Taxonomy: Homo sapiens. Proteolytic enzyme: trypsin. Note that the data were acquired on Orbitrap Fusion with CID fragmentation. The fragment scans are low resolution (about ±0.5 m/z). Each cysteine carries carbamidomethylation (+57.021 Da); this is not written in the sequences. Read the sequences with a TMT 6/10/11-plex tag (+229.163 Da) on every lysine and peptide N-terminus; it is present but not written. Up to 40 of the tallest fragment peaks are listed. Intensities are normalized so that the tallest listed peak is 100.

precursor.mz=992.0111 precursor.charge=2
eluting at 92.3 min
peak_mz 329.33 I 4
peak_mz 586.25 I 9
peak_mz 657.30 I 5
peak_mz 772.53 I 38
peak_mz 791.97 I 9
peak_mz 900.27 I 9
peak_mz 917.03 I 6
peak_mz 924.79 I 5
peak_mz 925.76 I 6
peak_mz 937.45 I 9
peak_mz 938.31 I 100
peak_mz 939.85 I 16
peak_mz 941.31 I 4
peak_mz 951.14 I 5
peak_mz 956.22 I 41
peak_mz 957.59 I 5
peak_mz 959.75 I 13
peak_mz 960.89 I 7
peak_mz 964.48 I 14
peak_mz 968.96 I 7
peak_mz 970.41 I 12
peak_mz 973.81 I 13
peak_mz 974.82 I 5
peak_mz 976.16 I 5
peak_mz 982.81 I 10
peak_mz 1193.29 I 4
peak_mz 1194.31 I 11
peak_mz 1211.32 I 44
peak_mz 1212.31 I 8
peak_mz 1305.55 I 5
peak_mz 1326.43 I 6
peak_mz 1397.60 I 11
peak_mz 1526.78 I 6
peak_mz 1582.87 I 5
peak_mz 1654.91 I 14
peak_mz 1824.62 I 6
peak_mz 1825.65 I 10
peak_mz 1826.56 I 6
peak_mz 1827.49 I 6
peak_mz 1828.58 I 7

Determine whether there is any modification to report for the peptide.
No modification to report.

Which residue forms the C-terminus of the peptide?
Arginine, written R.

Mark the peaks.
329.33: b1
586.25: b4
657.30: b5
772.53: b6
900.27: b7
982.81: precursor-H2O(2+)
1211.32: y9
1212.31: y9 iso1
1305.55: b10
1326.43: y10
1397.60: y11
1526.78: y12
1582.87: b12
1654.91: y14

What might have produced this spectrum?
- VGAEADQNYQNYILR, probability 99%

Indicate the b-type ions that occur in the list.
b1, b4, b5, b6, b7, b10 and b12.

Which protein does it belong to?
FH1/FH2 domain-containing protein 3 (FHOD3, Q2V2M9), residues 156 to 170.

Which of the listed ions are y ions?
y9, y10, y11, y12 and y14.

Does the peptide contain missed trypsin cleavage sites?
No.